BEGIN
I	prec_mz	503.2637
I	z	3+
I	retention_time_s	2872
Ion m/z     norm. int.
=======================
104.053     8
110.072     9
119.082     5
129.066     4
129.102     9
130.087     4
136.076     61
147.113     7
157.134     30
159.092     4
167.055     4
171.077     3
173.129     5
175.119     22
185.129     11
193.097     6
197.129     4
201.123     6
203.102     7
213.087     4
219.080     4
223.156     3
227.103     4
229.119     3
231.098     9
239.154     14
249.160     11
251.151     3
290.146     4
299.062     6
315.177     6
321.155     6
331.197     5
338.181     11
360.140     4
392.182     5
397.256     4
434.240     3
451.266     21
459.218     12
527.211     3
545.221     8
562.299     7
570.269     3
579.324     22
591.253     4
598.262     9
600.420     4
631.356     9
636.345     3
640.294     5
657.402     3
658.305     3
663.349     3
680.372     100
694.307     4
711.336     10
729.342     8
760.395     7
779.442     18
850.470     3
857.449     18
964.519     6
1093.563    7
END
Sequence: ALTEENAVTQLYR (99%)
Modified residues: none | Calculated mass: 1506.7678 Da | Mass error: +1.0 ppm | Cleavages seen: 10 of 12 | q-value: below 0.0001
Peaks accounted for:
175.119: y1
338.181: y2
451.266: y3
579.324: y4
680.372: y5
779.442: y6
850.470: y7
964.519: y8
1093.563: y9
185.129: b2
658.305: b6
729.342: b7
321.155: y2-17
434.240: y3-17
562.299: y4-17
663.349: y5-17
640.294: b6-18
711.336: b7-18
157.134: a2
173.129: VT-28 internal
201.123: VT internal
203.102: TE-28 internal
213.087: TE-18 internal
231.098: TE internal
360.140: TEE internal
136.076: Y immonium

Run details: Sample organism: Schistosoma mansoni. Experimental condition: material: esophageal fragment; time: adult, 45 days after mouse infection. The protease used was trypsin.